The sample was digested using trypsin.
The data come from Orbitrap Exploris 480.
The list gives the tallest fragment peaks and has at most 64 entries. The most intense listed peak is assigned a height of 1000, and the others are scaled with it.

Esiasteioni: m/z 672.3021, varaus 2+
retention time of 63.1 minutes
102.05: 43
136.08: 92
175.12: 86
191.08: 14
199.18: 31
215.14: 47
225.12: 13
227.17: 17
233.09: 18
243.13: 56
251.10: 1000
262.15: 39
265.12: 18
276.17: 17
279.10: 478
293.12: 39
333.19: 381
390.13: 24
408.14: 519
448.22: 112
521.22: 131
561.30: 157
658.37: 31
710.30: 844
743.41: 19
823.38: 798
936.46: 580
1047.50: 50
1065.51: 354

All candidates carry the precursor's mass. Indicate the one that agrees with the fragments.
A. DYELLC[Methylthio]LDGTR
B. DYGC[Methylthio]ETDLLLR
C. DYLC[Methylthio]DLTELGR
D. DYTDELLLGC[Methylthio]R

Option A.

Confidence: 99%
Fragment matches: 102.05 immonium E | 136.08 immonium Y | 199.18 LL-CO internal | 215.14 EL-CO internal | 225.12 EL-H2O internal | 227.17 LL internal | 243.13 EL internal | 251.10 a2+ | 276.17 y2+ | 279.10 b2+ | 333.19 y3+ | 390.13 b3-H2O+ | 408.14 b3+ | 448.22 y4+ | 521.22 b4+ | 561.30 y5+ | 710.30 y6+ | 823.38 y7+ | 936.46 y8+ | 1047.50 y9-H2O+ | 1065.51 y9+